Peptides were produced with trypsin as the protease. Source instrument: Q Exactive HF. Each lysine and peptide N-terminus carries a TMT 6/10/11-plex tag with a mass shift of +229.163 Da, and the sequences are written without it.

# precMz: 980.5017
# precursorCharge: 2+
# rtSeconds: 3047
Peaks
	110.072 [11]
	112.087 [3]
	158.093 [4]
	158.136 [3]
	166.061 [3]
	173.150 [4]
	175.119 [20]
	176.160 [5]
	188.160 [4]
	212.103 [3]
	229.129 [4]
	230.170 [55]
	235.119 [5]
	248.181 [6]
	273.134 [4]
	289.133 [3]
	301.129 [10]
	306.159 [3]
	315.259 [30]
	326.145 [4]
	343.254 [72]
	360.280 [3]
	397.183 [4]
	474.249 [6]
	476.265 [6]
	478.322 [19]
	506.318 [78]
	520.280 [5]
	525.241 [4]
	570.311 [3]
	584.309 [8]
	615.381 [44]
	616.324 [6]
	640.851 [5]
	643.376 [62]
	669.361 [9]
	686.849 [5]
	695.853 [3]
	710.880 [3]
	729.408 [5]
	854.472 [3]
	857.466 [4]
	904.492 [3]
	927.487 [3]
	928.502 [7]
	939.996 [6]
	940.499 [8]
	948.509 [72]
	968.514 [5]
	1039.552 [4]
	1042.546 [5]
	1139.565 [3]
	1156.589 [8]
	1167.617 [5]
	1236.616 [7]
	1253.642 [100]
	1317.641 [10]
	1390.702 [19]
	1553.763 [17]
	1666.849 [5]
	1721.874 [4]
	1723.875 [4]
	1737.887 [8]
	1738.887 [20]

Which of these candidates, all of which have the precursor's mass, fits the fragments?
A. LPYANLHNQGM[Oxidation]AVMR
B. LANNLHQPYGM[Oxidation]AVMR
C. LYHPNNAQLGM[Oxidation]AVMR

C
Matched ions (b and y): 6 for A, 6 for B and 15 for C.

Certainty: near certain
Interpreted peaks:
  1253.642 y12-CH4SO
  506.318 b2
  948.509 precursor-CH4SO++
  343.254 b1
  643.376 b3
  230.170 cleaved tag
  615.381 a3
  315.259 a1
  175.119 y1
  1390.702 y13-CH4SO
  478.322 a2
  1553.763 y14-CH4SO
  110.072 Imm-H
  1317.641 y12
  301.129 int. YH
  669.361 b10++
  584.309 b8++
  1156.589 y11-CH4SO
  928.502 y9-CH4SO
  476.265 y4
  616.324 y6-CH4SO
  520.280 b7++
  1167.617 b8
  1042.546 y10-CH4SO
  235.119 int. HP
  640.851 b9++
  968.514 b6
  729.408 y7-CH4SO
  1039.552 b7
  273.134 int. YH-CO
  857.466 y8-CH4SO
  525.241 int. PNNAQ
  397.183 int. PNNA
  326.145 int. PNN
  158.093 y1-NH3
  854.472 b5
  289.133 y2-NH3
  112.087 Imm-R-NH3
  306.159 y2
  212.103 int. PN